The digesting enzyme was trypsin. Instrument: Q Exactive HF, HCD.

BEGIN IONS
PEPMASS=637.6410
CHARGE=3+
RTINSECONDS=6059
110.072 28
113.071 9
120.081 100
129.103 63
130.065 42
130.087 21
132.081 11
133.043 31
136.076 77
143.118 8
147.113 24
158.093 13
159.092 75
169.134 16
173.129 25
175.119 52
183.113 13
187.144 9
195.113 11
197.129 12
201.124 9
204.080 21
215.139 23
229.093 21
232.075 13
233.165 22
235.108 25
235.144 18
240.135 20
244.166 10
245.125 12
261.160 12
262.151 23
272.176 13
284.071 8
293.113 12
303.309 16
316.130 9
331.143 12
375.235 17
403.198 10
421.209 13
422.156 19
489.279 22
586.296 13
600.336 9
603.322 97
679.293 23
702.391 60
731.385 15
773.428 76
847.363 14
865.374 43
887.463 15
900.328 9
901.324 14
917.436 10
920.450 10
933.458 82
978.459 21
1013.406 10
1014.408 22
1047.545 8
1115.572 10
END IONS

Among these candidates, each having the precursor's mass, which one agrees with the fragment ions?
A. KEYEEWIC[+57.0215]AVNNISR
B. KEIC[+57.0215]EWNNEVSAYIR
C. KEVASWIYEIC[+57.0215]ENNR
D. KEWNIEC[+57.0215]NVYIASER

KEYEEWIC[+57.0215]AVNNISR, choice A.

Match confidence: 0.99
Ion assignments: y1 at 175.119, y2 at 262.151, y3 at 375.235, y4 at 489.279, y5 at 603.322, y6 at 702.391, y7 at 773.428, y8 at 933.458, b3 at 421.209, b5 at 679.293, b6 at 865.374, b7 at 978.459, y1-NH3 at 158.093, y2-NH3 at 245.125, y5-NH3 at 586.296, b2-H2O at 240.135, b3-H2O at 403.198, b5-H2O++ at 331.143, b6-H2O at 847.363, int(IS-CO) at 173.129, int(IS-H2O) at 183.113, int(IS) at 201.124, int(C[+57.0215]A-CO) at 204.080, int(NN) at 229.093, int(C[+57.0215]A) at 232.075, int(EY) at 293.113, int(EW) at 316.130, int(EYE) at 422.156, imm. C(cam) at 133.043, imm. Y at 136.076, imm. W at 159.092